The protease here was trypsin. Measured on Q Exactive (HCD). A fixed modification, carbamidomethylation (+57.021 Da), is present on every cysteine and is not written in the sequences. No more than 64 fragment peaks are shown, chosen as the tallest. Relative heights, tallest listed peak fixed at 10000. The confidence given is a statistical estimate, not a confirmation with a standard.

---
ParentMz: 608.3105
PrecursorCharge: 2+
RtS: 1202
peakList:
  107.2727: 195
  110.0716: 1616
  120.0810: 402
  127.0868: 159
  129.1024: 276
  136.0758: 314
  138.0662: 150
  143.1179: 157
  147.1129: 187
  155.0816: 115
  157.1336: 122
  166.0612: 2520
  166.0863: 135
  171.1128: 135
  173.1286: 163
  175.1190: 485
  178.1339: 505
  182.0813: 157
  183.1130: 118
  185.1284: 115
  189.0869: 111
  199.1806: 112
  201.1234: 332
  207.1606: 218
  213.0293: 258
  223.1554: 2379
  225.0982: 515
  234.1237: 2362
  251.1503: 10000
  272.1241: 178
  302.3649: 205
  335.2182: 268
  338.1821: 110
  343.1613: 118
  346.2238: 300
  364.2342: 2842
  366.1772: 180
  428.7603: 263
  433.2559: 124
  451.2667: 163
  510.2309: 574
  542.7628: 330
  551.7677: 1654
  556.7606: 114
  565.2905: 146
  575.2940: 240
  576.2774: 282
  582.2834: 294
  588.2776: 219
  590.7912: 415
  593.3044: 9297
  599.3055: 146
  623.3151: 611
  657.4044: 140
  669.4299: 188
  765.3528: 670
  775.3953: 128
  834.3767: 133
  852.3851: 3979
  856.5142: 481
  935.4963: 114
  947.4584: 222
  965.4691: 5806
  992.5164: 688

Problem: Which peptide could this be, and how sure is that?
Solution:
- LHLSGDPSFSR - high

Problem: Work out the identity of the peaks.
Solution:
251.15 b2
593.30 y5
965.47 y9
852.39 y8
364.23 b3
223.16 a2
551.77 y10^2
110.07 Imm-H
765.35 y7
623.32 b6
175.12 y1
120.08 Imm-F
201.12 internal LS
542.76 y10-18^2
346.22 b3-18
576.28 y5-17
575.29 y5-18
947.46 y9-18
173.13 internal LS-28
451.27 b4
599.31 precursor-18^2
834.38 y8-18
433.26 b4-18
183.11 internal LS-18
338.18 internal HLS

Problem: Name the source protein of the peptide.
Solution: D-alanyl-D-alanine carboxypeptidase (dacB, A0A128MI71), residues 108 to 118.

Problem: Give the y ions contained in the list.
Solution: y1, y5, y7, y8, y9 and y10.

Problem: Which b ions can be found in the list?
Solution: b2, b3, b4 and b6.

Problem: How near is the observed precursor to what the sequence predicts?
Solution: Calculation gives m/z 608.3095, hence an error of +1.7 ppm.